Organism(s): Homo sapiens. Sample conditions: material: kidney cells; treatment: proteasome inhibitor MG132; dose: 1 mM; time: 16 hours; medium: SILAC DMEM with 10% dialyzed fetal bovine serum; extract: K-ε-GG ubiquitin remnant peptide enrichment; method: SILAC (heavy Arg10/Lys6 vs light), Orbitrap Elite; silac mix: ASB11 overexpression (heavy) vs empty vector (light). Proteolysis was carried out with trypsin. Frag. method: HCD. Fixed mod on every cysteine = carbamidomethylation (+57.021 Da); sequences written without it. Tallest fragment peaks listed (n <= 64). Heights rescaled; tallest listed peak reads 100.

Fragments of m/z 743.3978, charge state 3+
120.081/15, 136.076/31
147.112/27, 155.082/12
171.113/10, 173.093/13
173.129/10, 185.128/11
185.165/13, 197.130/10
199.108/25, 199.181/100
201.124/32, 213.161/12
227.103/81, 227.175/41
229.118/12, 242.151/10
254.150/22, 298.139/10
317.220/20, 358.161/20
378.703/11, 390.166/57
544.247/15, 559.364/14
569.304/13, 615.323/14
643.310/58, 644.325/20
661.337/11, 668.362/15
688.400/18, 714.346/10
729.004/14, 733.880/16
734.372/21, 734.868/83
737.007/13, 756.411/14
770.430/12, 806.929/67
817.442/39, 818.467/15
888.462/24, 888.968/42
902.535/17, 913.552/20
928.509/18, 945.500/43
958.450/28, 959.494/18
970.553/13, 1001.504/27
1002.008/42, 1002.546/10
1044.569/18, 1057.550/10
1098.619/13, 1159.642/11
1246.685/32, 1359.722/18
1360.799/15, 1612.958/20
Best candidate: LLPEYPGVLSDVQEEK[GG]GIK (confidence 98%)
Modified residues: a diglycine remnant of ubiquitin on K16
Mass error: -0.9 ppm
Backbone bonds with an ion: 11 of 18
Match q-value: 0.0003
Source protein: Dihydrofolate reductase (DHFR, P00374)
Observed mass: 2227.172 Da
Peak labels:
imm Y 136.076
y1+ 147.112
a2+ 199.181
b2+ 227.175
PGV internal 254.150
y3+ 317.220
PEY internal 390.166
PEYPG internal 544.247
y4+ 559.364
PEYPGV internal 643.310
y5+ 688.400
y14++ 806.929
y6+ 817.442
y15++ 888.462
y15++ iso1 888.968
y7+ 945.500
y17++ 1001.504
y17++ iso1 1002.008
y8+ 1044.569
y11+ 1359.722